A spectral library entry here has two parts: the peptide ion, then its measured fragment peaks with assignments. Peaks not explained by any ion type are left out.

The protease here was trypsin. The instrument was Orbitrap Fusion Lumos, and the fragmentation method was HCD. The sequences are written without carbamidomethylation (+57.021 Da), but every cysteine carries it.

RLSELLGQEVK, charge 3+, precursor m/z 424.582
129.10(60) y1-H2O
130.09(17) y1-NH3
147.11(30) y1
246.18(25) y2
315.13(22) int. GQE
458.27(15) a4
486.27(100) b4
560.31(88) y5
571.36(20) a5
599.35(88) b5
673.39(27) y6
Certainty: 99%

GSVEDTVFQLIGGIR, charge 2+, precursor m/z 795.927
120.08(50) F immonium
175.12(25) y1
201.12(7) int. TV
226.12(34) b3-H2O
228.13(6) int. IGG
229.12(12) int. VE
242.15(7) int. QL
344.15(8) int. VED
345.23(12) y3
355.16(7) b4-H2O
373.17(7) b4
402.25(49) y4
515.33(25) y5
571.24(8) b6-H2O
628.42(22) y6
670.31(7) b7-H2O
756.47(33) y7
903.54(100) y8
1002.61(30) y9
1103.66(22) y10
1218.69(23) y11
1347.73(10) y12
1348.73(10) y12 isotope
Certainty: 99%

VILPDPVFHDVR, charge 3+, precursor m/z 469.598
120.08(10) F immonium
169.13(16) int. PV-CO
175.12(8) y1
185.09(14) int. PD-CO
185.17(100) a2
197.13(12) int. PV
199.18(10) int. IL-CO
213.09(30) int. PD
213.16(51) b2
227.18(4) int. IL
274.19(64) y2
310.14(4) int. PDP
326.17(9) int. LPD
326.24(4) b3
337.18(6) y5++
361.19(8) y9+++
386.71(3) y6++
389.22(6) y3
409.21(5) int. PDPV
435.24(76) y7++
492.75(12) y8++
526.27(15) y4
541.28(31) y9++
596.28(14) int. PVFHD
597.82(14) y10++
673.34(35) y5
772.41(7) y6
869.46(50) y7
984.49(11) y8
1081.54(4) y9
Certainty: 99%

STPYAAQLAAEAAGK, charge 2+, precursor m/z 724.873
129.10(25) y1-H2O
136.08(31) Y immonium
161.09(14) a2
204.13(24) y2
275.17(16) y3
332.16(56) int. PYA
346.21(19) y4
403.20(23) int. PYAA
531.26(16) int. PYAAQ
546.29(21) y6
617.33(43) y7
630.83(71) y13++
730.41(36) y8
858.47(26) y9
929.51(54) y10
1000.54(58) y11
1085.54(100) b11-H2O
1163.61(17) y12
Certainty: 99%